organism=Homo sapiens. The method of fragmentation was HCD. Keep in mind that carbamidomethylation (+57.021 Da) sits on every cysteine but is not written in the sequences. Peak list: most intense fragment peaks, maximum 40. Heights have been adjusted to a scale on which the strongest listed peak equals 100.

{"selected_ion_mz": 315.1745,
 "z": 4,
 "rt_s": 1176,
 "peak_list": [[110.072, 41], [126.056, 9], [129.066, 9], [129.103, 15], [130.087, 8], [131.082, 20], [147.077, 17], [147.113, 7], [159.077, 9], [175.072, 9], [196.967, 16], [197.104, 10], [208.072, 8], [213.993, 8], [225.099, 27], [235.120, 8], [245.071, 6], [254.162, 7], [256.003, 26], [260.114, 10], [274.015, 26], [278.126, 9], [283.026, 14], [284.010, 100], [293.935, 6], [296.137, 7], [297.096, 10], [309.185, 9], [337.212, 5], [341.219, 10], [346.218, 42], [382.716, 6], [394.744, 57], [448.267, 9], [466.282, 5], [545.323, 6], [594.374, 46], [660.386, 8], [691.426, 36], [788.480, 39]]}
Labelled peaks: 110.072 (imm. H) | 129.103 (y1-H2O) | 130.087 (y1-NH3) | 131.082 (internal SA-CO) | 147.077 (a2) | 147.113 (y1) | 159.077 (internal SA) | 175.072 (b2) | 197.104 (internal SH-CO) | 225.099 (internal SH) | 235.120 (internal HP) | 254.162 (internal PR) | 278.126 (internal ASH-H2O) | 296.137 (internal ASH) | 309.185 (y8+++) | 341.219 (y3) | 346.218 (y6++) | 394.744 (y7++) | 448.267 (internal PPPR) | 545.323 (internal PPPRP) | 594.374 (y5) | 691.426 (y6) | 788.480 (y7)
Matches:
#1 SSASHPPPRPPK (0.99)
Mods: none | Monoisotopic mass: 1256.6626 Da | Matched intensity: 62% | Backbone bonds with an ion: 7 of 11 | Protein match: Protein THEMIS (THEMIS, Q8N1K5) | Measured neutral mass: 1256.669 Da | Order not fixed by the main ion series: A3-S4, P8-R9